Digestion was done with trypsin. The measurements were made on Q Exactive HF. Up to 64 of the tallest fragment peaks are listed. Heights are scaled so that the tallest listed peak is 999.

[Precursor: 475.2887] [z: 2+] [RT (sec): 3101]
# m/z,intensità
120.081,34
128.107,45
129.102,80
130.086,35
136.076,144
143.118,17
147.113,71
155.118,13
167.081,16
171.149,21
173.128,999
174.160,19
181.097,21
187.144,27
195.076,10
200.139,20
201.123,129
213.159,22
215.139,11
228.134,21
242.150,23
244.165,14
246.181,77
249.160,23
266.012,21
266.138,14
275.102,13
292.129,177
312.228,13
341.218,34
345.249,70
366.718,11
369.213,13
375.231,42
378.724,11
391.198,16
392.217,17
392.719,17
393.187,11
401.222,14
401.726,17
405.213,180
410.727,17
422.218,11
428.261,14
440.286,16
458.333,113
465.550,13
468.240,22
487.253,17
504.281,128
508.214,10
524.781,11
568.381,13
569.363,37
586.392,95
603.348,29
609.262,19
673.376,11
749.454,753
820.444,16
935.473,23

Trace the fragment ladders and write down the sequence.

The precursor ion (m/z 475.2887, charge 2+) has a neutral mass of 948.563 Da.

y series | from C-terminus | start H2O + H+ (19.018):
y1 147.113: +128.095 = K
y2 246.181: +99.068 = V
y3 345.249: +99.068 = V
y4 458.333: +113.084 = L/I
y5 586.392: +128.059 = Q
y6 749.454: +163.062 = Y
Last y -> MH+ (whole peptide): 200.12 = tentatively L/I + S, or T + V, order unknown

Combined: (200.12 Da)YQLVVK. These steps give only the mass of each gap. Leu and Ile weigh the same, so both are written L.

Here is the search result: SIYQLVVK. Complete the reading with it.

Gap 200.12 -> SI (200.116)
The peptide's calculated mass is 948.564 Da.

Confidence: 0.99
Matched peaks:
147.113 → y1
246.181 → y2
345.249 → y3
458.333 → y4
586.392 → y5
749.454 → y6
375.231 → y6(2+)
201.123 → b2
129.102 → y1-H2O
130.086 → y1-NH3
569.363 → y5-NH3
366.718 → y6-NH3(2+)
173.128 → a2
213.159 → internal LV
242.150 → internal QL
292.129 → internal YQ
312.228 → internal LVV
341.218 → internal QLV
405.213 → internal IYQ
440.286 → internal QLVV
504.281 → internal YQLV
136.076 → imm. Y